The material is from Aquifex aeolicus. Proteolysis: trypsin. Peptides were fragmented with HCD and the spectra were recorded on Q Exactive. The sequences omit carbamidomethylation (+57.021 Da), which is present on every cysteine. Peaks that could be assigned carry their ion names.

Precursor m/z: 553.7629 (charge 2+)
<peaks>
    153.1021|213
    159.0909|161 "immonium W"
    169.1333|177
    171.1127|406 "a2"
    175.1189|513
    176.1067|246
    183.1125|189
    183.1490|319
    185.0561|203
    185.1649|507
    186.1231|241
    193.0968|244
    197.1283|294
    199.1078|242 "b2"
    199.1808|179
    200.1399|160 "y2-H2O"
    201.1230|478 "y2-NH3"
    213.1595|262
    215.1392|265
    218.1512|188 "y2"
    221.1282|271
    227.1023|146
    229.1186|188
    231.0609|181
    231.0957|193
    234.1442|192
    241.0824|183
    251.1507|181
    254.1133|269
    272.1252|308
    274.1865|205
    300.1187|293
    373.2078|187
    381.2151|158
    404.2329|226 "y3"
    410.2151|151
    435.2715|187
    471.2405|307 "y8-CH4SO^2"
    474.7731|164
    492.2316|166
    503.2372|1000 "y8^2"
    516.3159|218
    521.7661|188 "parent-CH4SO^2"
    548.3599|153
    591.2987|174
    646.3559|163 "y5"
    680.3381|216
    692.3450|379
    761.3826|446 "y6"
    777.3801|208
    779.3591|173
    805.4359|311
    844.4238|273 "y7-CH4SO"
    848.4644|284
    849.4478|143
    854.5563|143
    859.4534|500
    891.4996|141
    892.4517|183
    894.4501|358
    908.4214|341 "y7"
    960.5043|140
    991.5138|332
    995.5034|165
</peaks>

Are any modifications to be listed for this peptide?
Yes: oxidation on M3.

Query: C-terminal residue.
K, lysine.

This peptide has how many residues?
Number of residues: 9.

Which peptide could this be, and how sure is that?
- TPM[Oxidation]DIEWAK | 99%

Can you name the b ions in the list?
b2.

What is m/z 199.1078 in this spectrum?
mz=199.1078; ion=b2; description=the first 2 residues (TP), charge 1+

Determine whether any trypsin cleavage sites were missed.
There are none.